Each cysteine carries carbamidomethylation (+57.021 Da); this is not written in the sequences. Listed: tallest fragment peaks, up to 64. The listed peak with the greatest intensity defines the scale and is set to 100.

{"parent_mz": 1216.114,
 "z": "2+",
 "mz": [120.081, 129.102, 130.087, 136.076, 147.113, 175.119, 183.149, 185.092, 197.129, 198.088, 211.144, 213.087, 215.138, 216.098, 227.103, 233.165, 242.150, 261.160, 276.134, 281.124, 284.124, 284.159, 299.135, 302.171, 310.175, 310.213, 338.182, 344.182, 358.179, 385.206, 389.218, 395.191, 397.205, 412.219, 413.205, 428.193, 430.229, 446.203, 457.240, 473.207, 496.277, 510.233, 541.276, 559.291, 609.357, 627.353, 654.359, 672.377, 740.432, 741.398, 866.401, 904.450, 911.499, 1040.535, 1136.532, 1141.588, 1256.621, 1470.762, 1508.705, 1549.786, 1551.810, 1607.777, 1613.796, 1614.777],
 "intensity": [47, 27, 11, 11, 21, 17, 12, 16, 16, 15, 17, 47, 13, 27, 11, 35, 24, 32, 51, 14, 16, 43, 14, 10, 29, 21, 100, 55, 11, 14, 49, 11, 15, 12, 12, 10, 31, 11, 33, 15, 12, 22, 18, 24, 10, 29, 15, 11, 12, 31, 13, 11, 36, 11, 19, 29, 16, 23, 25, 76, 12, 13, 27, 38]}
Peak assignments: 147.113 y1 | 310.175 y2 | 457.240 y3 | 627.353 y5 | 741.398 y6 | 911.499 y8 | 1040.535 y9 | 1141.588 y10 | 1256.621 y11 | 1613.796 y14 | 261.160 b2 | 389.218 b3 | 129.102 y1-18 | 130.087 y1-17 | 1549.786 y14-64 | 559.291 b5-18 | 672.377 b6-18 | 233.165 a2 | 284.159 internal STL-18 | 302.171 internal STL | 358.179 internal PLM(ox) | 430.229 internal QSTL | 473.207 internal PLM(ox)D | 120.081 Imm-F | 136.076 Imm-Y
Leading candidate: IFQSTLQPLM(ox)DTEGLNGLFYK (very strong)
Modified residues: oxidation on M10 | Chemical formula: C111H171N25O34S | Intensity explained: 46% | Backbone bonds with an ion: 12 of 20 | Neutral mass: 2430.213 Da | Residues the ladder does not order: I1-F2, S4-Q7, P8-M10, G14-L15, G17-L18

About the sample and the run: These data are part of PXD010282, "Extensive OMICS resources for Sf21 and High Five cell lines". Species in the dataset: Spodoptera frugiperda and Trichoplusia ni. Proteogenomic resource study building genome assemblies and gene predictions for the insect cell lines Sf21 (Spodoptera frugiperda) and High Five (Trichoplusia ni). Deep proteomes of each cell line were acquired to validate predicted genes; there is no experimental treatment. The sample: strain: Sf21; material: cells; extract: tryptic peptides, high pH reversed-phase prefractionated; method: MaxQuant Andromeda peak list, HCD FTMS. Proteolysis was carried out with trypsin. Fragments with a clear isotope pattern were recalculated as singly charged ions.